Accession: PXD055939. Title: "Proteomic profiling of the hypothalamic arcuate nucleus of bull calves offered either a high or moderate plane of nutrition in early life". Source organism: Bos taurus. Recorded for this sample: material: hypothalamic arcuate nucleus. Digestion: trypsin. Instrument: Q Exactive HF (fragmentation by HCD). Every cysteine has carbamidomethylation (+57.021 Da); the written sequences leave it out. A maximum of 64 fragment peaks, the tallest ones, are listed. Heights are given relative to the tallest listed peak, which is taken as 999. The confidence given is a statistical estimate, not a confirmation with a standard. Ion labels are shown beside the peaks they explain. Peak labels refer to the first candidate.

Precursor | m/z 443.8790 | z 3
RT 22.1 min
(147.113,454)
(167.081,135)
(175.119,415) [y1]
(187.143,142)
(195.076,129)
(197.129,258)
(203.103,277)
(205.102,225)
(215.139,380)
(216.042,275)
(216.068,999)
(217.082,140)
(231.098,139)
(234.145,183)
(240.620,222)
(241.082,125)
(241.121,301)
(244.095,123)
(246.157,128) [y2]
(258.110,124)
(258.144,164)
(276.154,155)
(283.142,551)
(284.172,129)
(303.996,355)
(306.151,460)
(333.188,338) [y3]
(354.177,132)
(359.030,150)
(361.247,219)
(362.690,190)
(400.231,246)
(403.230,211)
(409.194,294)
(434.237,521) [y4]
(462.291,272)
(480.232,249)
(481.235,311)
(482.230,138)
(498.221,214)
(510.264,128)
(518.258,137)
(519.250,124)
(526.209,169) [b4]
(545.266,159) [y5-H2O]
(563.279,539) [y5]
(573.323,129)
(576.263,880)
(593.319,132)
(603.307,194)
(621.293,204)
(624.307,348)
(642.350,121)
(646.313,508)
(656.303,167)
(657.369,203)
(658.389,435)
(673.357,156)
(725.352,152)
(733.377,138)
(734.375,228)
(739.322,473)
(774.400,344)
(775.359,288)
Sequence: LDHCLQETSAR
Probability correct: 0.90
Precursor mass error: +0.7 ppm
Share of listed intensity explained: 13%
Bond coverage: 6 of 10
Order not shown by the fragments: L1-C4, L5-Q6
Probable co-eluting peptide: RDHALLEEQSK (3+, m/z 442.57): y1 147.113, y2 234.145, b3 409.194, b4 480.232, b5 593.319, y6 733.377